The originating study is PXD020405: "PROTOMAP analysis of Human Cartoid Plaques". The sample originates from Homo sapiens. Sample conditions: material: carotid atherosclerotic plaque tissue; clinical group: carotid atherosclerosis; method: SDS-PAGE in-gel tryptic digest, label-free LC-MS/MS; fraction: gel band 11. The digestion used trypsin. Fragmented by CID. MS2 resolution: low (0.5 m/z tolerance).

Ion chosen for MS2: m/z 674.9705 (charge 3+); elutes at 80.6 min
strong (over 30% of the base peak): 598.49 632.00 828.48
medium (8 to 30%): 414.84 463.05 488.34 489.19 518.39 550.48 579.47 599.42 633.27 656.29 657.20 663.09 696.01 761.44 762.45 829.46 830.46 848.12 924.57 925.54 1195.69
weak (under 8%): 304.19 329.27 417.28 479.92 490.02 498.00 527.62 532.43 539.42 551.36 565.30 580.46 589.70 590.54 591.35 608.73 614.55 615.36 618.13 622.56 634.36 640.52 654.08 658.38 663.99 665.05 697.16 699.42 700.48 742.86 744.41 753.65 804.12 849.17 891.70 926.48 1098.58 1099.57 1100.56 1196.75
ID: DGRPLC(cam)EPC(pam)YQDTLER (90%)
Modifications: carbamidomethylation on C6 and propionamide on C9
Precursor error: -1.9 ppm
Share of listed intensity explained: 69%
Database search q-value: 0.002
From protein: Filamin-binding LIM protein 1 (FBLIM1, Q8WUP2)
Order taken from the database: D1-R3, P4-L5, E15-R16
Peaks accounted for: 304.19 is y2 | 329.27 is b3 | 414.84 is b7^2 | 417.28 is y3 | 463.05 is y7^2 or b8^2 | 518.39 is y4 | 539.42 is b5 | 550.48 is b9^2 | 598.49 is y9^2 | 632.00 is b10^2 | 633.27 is y5 | 634.36 is y5+i | 663.09 is y10^2 | 696.01 is b11^2 | 699.42 is b6 | 700.48 is b6+i | 742.86 is y11^2 | 753.65 is b12^2 | 761.44 is y6 | 762.45 is y6+i | 804.12 is b13^2 | 828.48 is b7 | 829.46 is b7+i | 848.12 is y13^2 | 924.57 is y7 | 1098.58 is y8 | 1099.57 is b9 | 1100.56 is b9+i | 1195.69 is y9 | 1196.75 is y9+i